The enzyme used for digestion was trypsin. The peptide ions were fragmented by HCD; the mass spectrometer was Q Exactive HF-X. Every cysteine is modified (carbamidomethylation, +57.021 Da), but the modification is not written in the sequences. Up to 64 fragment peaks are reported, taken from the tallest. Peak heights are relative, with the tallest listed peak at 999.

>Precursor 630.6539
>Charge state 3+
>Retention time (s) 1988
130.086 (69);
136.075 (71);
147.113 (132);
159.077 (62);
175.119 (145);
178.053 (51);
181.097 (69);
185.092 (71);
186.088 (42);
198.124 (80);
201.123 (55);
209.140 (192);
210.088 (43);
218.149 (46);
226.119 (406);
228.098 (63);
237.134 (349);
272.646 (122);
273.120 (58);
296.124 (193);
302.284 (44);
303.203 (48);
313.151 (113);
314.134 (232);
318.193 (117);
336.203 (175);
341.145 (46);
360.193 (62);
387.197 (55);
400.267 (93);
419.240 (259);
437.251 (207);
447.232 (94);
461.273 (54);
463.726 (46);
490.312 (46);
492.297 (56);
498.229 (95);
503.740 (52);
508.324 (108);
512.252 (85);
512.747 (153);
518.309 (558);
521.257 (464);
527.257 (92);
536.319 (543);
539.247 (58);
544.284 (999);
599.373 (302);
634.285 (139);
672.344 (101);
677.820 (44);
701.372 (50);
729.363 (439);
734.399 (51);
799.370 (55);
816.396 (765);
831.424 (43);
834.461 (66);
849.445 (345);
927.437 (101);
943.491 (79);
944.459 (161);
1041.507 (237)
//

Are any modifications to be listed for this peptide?
No modifications to list.

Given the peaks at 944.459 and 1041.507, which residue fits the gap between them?
The difference is 97.048, which corresponds to proline (P), residue mass 97.053.

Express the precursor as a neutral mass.
It is 1888.940 Da, since (m/z − 1.00728) × 3 gives that value.

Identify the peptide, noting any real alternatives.
HVVTVPTDPQSGQPSGQR
How sure: very strong, 99%
Other possibilities: nothing close

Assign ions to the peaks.
y5	544.284
y8	816.396
b5-H2O	518.309
b5	536.319
y10++	521.257
y7	729.363
int(PQ)	226.119
b2	237.134
b8	849.445
b4-H2O	419.240
y10	1041.507
int(PTD)	314.134
b4	437.251
int(PTD-H2O)	296.124
a2	209.140
b3	336.203
y9	944.459
y10-NH3++	512.747
y1	175.119
y5++	272.646
b3-H2O	318.193
int(PQS)	313.151
a5	508.324
y6	672.344
int(PQSGQ)	498.229
y4	447.232
y5-NH3	527.257
y10-H2O++	512.252
int(PQ-CO)	198.124
int(PS)	185.092
int(PTDPQ)	539.247
int(QSG)	273.120
y8-NH3	799.370
int(VT)	201.123
int(DPQ)	341.145
y9-H2O++	463.726
y13++	677.820
int(GQ)	186.088

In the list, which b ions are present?
b2, b3, b4, b5 and b8.

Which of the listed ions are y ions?
y1, y4, y5, y6, y7, y8, y9, y10 and y13.

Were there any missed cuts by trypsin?
No, none.

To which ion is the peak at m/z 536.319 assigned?
m/z 536.319 is due to b5, that is, the first 5 residues (HVVTV), charge 1+.